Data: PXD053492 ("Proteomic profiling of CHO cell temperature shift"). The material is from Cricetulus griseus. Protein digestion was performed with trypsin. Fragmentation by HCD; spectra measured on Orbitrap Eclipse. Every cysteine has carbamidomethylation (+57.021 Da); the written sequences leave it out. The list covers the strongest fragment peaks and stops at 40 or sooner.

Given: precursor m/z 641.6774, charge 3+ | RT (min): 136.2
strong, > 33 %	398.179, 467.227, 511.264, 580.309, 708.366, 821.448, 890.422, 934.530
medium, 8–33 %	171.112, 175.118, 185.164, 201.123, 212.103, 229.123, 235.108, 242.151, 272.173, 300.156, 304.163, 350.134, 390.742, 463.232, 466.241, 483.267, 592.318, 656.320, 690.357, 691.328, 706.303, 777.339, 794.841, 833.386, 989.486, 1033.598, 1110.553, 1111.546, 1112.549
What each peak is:
m/z 175.118: y(1)
m/z 304.163: y(2)
m/z 467.227: y(3)
m/z 580.309: y(4)
m/z 708.366: y(5)
m/z 821.448: y(6)
m/z 934.530: y(7)
m/z 1033.598: y(8)
m/z 235.108: b(2)
m/z 350.134: b(3)
m/z 706.303: b(6)
m/z 777.339: b(7)
m/z 890.422: b(8)
m/z 989.486: b(9)
m/z 690.357: y(5)-H2O
m/z 242.151: int LQ
m/z 300.156: int ADL
Peptide call: YADLQDALVILQLYER, 0.99
Modifications: none; Chemical formula: C88H139N21O27; Calculated monoisotopic mass: 1922.0149 Da; Mass error: -2.4 ppm; Backbone bonds with an ion: 12 of 15; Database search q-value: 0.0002; Peptide ends: one end was not made by the enzyme; Order taken from the database: Y1-A2, L4-D6